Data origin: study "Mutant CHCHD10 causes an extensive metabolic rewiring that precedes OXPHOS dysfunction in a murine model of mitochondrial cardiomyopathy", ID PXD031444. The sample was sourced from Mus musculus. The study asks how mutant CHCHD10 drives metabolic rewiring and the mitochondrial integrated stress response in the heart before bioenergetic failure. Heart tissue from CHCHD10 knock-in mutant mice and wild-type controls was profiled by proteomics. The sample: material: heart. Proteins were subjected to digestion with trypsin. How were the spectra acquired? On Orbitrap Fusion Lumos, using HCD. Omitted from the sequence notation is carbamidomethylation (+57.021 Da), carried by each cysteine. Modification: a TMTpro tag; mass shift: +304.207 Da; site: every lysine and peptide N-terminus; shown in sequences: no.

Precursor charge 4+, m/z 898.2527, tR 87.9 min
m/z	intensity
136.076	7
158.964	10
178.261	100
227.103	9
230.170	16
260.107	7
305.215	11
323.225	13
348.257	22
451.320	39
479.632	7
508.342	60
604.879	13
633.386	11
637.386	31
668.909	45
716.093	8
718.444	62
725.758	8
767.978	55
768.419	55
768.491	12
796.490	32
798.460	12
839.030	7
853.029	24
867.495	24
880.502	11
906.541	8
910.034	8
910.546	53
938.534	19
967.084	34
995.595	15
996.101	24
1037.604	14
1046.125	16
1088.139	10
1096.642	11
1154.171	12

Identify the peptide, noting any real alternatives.
1) ASEAIKGAVVGIDLGTTNSCVAVMEGK	0.99

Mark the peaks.
ion	m/z
b9++	718.444
y2	508.342
y4	768.419
b10++	767.978
b13++	910.546
b8++	668.909
y1	451.320
b14++	967.084
b11++	796.490
y3	637.386
b15++ 13C	996.101
b12++	853.029
y5	867.495
a1	348.257
y6	938.534
b16++	1046.125
b15++	995.595
y7	1037.604
b6++	604.879
b7++	633.386
b17++	1096.642
cleaved tag	305.215
b17-NH3++	1088.139
int(CV)	260.107

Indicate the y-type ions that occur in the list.
y1, y2, y3, y4, y5, y6 and y7.